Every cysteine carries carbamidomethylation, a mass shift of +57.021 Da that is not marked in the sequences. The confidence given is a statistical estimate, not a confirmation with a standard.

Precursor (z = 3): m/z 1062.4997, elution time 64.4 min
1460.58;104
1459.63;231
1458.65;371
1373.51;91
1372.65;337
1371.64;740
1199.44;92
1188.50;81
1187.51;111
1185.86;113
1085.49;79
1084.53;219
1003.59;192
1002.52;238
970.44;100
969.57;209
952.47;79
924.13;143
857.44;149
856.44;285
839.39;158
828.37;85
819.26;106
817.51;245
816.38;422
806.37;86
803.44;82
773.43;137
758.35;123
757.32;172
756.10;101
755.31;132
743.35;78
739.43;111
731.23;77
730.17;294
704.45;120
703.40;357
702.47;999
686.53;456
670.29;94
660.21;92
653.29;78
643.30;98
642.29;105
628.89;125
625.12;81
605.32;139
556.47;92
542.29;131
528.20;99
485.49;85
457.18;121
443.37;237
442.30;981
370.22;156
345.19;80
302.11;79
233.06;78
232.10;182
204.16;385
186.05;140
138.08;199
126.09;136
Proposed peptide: TPSQQSNILDN(deam)GQEDVSPSGQWNPYPLGR
Est. probability: 80%
Peak labels:
| m/z | ion |
|---|---|
| 232.10 | y2 |
| 345.19 | y3 |
| 442.30 | y4 |
| 443.37 | y4 isotope |
| 542.29 | b5 |
| 605.32 | y5 |
| 686.53 | y12^2+ |
| 702.47 | y6 |
| 703.40 | y6 isotope |
| 743.35 | b7 |
| 757.32 | b14^2+ |
| 816.38 | y7 |
| 817.51 | y7 isotope |
| 839.39 | b8-NH3 |
| 856.44 | b8 |
| 857.44 | b8 isotope |
| 952.47 | b9-NH3 |
| 969.57 | b9 |
| 970.44 | b9 isotope |
| 1002.52 | y8 |
| 1003.59 | y8 isotope |
| 1084.53 | b10 |
| 1085.49 | b10 isotope |
| 1185.86 | b22^2+ |
| 1187.51 | y10 |
| 1188.50 | y10 isotope |
| 1199.44 | b11 |
| 1371.64 | y12 |
| 1458.65 | y13 |
| 1459.63 | y13 isotope |

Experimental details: Sample source (organism): Homo sapiens. Sample details: strain: HEK293T; material: cells; treatment: biotin; extract: streptavidin pull-down of biotinylated proteins. Protease for the digest: trypsin. Mass spectrometer Orbitrap Fusion, fragmentation HCD. Low-resolution MS/MS; allow 0.5 m/z on fragment masses.